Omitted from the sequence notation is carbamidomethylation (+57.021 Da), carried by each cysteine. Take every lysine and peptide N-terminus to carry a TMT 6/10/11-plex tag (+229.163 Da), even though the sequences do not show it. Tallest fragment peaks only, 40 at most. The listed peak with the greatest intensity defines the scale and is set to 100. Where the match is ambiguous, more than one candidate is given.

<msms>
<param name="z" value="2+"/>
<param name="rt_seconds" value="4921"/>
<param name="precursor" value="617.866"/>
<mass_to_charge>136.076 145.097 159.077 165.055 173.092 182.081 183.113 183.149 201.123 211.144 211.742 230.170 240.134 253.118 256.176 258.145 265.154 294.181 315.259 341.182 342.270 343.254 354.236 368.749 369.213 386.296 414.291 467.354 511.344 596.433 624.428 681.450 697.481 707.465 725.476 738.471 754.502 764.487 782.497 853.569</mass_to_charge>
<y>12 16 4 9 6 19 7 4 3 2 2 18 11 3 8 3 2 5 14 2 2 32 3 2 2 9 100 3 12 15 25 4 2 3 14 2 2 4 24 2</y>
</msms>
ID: LAPITGVTAY (confidence 0.99)
Elemental formula: C55[13C]4H96N11[15N]O16
Theoretical neutral mass: 1233.7172 Da
Intensity explained: 89%
Backbone bonds with an ion: 8 of 9
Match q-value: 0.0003
Neutral mass: 1233.717 Da
Peak assignments:
y1	182.081
y2	253.118
b1	343.254
b2	414.291
b3	511.344
b4	624.428
b5	725.476
b6	782.497
b5-H2O	707.465
b6-H2O	764.487
a1	315.259
a2	386.296
a4	596.433
a5	697.481
a6	754.502
int TA-CO	145.097
int TG	159.077
int TA	173.092
int VT-H2O	183.113
int PI-CO	183.149
int VT	201.123
int PI	211.144
int TGV-H2O	240.134
int TGV	258.145
int PITG	369.213
immonium Y	136.076
intact tag	230.170

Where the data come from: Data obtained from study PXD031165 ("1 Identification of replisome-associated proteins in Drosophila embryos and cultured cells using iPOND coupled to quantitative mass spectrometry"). Species: Drosophila melanogaster. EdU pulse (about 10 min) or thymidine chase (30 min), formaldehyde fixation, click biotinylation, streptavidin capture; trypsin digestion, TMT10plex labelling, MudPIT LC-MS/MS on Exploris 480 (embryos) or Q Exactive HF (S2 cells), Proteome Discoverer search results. Conditions of this sample: material: whole embryos; time: 3-5 h after egg laying (post-MZT); extract: iPOND streptavidin pull-down of EdU-labelled nascent chromatin; multiplexed conditions: EdU pulse and thymidine chase replicates. The proteins underwent trypsin digestion. Fragment ions were generated by HCD.